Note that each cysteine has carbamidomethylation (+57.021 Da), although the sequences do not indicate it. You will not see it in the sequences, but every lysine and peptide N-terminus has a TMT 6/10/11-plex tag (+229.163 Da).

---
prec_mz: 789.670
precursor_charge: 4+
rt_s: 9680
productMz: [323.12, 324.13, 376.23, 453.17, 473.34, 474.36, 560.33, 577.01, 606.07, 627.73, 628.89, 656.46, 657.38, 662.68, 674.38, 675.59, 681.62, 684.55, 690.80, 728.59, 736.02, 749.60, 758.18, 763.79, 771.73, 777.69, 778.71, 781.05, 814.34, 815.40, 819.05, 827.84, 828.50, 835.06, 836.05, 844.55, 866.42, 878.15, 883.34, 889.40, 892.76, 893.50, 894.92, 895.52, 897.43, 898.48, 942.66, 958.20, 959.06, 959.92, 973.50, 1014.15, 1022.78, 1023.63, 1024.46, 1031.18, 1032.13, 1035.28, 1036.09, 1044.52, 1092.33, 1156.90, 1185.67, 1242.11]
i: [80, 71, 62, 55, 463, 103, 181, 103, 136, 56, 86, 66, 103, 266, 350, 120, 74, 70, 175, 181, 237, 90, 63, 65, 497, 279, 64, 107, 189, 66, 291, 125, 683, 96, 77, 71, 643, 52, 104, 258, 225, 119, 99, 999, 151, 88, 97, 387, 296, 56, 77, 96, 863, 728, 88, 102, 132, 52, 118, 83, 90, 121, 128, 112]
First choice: RPESSAHVQELYQEWLEGINSPK - 0.99
Calculated monoisotopic mass: 3154.6453 Da; Share of listed intensity explained: 44%; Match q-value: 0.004; Protein match: Nuclear prelamin A recognition factor (NARF, Q9UHQ1); Residues: 411-433; Species: Homo sapiens; Observed mass: 3154.651 Da
Peak annotations:
376.23 → y1
473.34 → y2
474.36 → y2 13C
560.33 → y3
628.89 → b14 3+
656.46 → y4-H2O
657.38 → y4-NH3
674.38 → y4
690.80 → b15 3+
728.59 → b16 3+
771.73 → b17 3+
828.50 → b19 3+
844.55 → y6
866.42 → b20 3+
878.15 → b13 2+
895.52 → b21 3+
942.66 → b14 2+
973.50 → y7
1032.13 → y15 2+
1092.33 → b16 2+
1156.90 → b17 2+
1242.11 → b19 2+

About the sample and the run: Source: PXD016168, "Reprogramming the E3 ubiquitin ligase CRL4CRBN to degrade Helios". Sample species: Homo sapiens. Sample details: run type: fraction series; strain: Jurkat; material: cells; health: T-cell acute lymphoblastic leukemia cell line; time: 4 hours; tmt channels: vehicle (DMSO) x3, ALV1 1 µM, ALV2 1 µM; fraction: 5. Digest: trypsin. The instrument in this experiment was Orbitrap Fusion Lumos; ions were fragmented by CID. Low-resolution MS/MS; allow 0.5 m/z on fragment masses.